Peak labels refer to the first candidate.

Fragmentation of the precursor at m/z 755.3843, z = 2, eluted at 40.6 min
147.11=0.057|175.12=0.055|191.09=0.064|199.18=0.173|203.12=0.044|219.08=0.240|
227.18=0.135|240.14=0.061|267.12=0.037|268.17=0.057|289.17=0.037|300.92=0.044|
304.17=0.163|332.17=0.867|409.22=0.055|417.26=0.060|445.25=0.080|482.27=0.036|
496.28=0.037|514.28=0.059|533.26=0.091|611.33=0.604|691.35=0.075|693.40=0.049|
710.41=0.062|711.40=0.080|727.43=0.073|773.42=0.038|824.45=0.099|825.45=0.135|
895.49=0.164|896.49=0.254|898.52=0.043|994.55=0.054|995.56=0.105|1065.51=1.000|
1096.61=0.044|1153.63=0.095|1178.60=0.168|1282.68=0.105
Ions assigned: 175.12 is y1; 409.22 is y3; 1065.51 is y10; 533.26 is y10(2+); 1178.60 is y11; 219.08 is b2; 332.17 is b3; 445.25 is b4; 268.17 is b3-64; 191.09 is a2; 304.17 is a3; 417.26 is a4
Putative peptide: M[+15.9949]AIIPAGTTNDYAR (90%)
Chemical formula: C64H104N18O22S | Calculated mass: 1508.7293 Da | Mass error: +16.4 ppm | Share of listed intensity explained: 51% | Cleavages seen: 5 of 13 | Measured neutral mass: 1508.754 Da | Residues the ladder does not order: M1-A2, P5-D11, Y12-A13
Further peaks fit a co-eluting peptide: ILEGTVANVPPQGGR [z=2] - 227.18 is b2; 289.17 is y3; 514.28 is y5; 611.33 is y6; 710.41 is y7; 824.45 is y8; 895.49 is y9; 994.55 is y10

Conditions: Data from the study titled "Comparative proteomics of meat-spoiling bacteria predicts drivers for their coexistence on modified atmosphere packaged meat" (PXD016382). Sample details: material: bacterial cells; medium: meat simulation medium; time: exponential growth phase. Proteolysis was carried out with trypsin. Fragmentation was carried out by HCD, with Q Exactive HF-X as the instrument.